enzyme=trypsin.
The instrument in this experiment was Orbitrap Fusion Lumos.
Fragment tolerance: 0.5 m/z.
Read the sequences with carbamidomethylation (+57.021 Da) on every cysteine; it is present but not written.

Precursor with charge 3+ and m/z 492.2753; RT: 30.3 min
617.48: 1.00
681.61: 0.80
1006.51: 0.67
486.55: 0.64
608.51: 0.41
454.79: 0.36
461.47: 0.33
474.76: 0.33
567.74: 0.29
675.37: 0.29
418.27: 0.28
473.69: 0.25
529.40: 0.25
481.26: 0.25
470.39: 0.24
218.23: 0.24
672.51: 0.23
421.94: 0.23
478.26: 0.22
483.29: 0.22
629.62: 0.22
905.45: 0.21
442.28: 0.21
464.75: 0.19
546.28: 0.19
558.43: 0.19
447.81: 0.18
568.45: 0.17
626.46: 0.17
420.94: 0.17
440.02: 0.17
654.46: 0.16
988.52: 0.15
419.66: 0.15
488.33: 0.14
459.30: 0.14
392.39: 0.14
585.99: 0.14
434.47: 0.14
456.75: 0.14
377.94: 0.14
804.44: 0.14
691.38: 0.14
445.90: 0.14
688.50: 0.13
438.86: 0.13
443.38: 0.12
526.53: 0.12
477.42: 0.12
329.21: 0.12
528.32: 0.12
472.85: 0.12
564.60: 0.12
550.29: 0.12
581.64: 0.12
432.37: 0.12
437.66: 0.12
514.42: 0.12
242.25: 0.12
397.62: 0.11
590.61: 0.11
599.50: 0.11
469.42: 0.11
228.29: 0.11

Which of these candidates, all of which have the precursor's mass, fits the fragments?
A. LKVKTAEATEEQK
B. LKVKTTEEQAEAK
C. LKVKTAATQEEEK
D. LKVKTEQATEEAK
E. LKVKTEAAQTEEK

Result: B, LKVKTTEEQAEAK. Matches among the b and y ions: 8 for A, 15 for B, 7 for C, 10 for D and 8 for E.

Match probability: 0.99
Fragment annotation:
y2 218.23
b2 242.25
y3-H2O or y6-H2O²⁺ 329.21
y4 418.27
y12³⁺ 454.79
b4 469.42
p-H2O³⁺ 486.55
y5-H2O 528.32
b9²⁺ 529.40
y5 546.28
y10²⁺ 567.74
y11-H2O²⁺ 608.51
y11²⁺ 617.48
b11²⁺ 629.62
y6 675.37
y12²⁺ 681.61
y7 804.44
y8 905.45
y9 1006.51